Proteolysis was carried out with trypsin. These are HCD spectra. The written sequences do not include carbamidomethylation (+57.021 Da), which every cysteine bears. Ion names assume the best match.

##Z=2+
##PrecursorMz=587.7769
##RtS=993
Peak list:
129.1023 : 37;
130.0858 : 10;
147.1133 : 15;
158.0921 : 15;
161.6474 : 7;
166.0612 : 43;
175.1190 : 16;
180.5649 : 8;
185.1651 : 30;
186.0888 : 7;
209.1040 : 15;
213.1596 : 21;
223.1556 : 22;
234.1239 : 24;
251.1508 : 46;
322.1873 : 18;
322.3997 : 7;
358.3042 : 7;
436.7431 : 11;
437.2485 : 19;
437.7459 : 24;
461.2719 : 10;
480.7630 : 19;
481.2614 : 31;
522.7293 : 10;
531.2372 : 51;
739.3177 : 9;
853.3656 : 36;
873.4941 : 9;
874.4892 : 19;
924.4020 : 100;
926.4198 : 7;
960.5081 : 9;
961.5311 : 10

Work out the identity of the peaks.
175.1190	y1 +R
739.3177	y6
853.3656	y7 +N
924.4020	y8 +A
531.2372	y9^2 +H
251.1508	b2 +IH
322.1873	b3 +A
158.0921	y1-NH3
223.1556	a2
186.0888	internal AN
209.1040	internal HA

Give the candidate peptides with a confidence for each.
IHANTMNMSR, probability 99%

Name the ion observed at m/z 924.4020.
Assignment for m/z 924.4020: y8, i.e. the last 8 residues (ANTMNMSR), charge 1+.